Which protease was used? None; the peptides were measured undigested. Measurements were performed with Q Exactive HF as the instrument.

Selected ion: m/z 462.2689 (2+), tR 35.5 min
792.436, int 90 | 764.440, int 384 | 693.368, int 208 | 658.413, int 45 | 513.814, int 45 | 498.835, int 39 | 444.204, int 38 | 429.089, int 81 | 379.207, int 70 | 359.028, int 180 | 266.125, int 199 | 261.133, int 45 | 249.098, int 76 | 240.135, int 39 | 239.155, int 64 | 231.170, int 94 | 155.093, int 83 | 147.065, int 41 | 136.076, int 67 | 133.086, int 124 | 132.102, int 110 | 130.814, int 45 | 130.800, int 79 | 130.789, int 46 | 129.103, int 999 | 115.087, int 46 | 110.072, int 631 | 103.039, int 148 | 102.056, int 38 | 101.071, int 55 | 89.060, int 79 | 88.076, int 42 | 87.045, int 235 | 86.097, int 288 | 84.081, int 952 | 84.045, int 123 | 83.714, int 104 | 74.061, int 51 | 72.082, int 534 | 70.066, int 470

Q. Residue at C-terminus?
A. L/I, that is, leucine or isoleucine.

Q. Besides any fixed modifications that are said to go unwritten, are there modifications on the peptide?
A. No reportable modification.

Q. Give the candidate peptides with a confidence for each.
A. HQLKGEVL
Posterior probability: 0.95

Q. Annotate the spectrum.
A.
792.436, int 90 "b7" | 764.440, int 384 "a7" | 693.368, int 208 "b6" | 658.413, int 45 "y6" | 513.814, int 45 "unknown" | 498.835, int 39 "unknown" | 444.204, int 38 "unknown" | 429.089, int 81 "unknown" | 379.207, int 70 "b3" | 359.028, int 180 "unknown" | 266.125, int 199 "b2" | 261.133, int 45 "unknown" | 249.098, int 76 "b2-NH3" | 240.135, int 39 "unknown" | 239.155, int 64 "unknown" | 231.170, int 94 "y2" | 155.093, int 83 "unknown" | 147.065, int 41 "unknown" | 136.076, int 67 "unknown" | 133.086, int 124 "unknown" | 132.102, int 110 "y1" | 130.814, int 45 "unknown" | 130.800, int 79 "unknown" | 130.789, int 46 "unknown" | 129.103, int 999 "unknown" | 115.087, int 46 "unknown" | 110.072, int 631 "imm. H" | 103.039, int 148 "unknown" | 102.056, int 38 "imm. E" | 101.071, int 55 "imm. Q" | 89.060, int 79 "unknown" | 88.076, int 42 "unknown" | 87.045, int 235 "unknown" | 86.097, int 288 "imm. L/I" | 84.081, int 952 "imm. K-NH3" | 84.045, int 123 "imm. E-H2O" | 83.714, int 104 "unknown" | 74.061, int 51 "unknown" | 72.082, int 534 "imm. V" | 70.066, int 470 "unknown"

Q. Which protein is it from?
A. E3 ubiquitin-protein ligase BRE1A (RNF20, Q5VTR2), residues 488 to 495.

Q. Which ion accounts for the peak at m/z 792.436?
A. m/z 792.436 = b7; the first 7 residues (HQLKGEV), charge 1+.

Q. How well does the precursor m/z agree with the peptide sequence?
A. The mass error is -0.4 ppm, as the calculated m/z is 462.2691.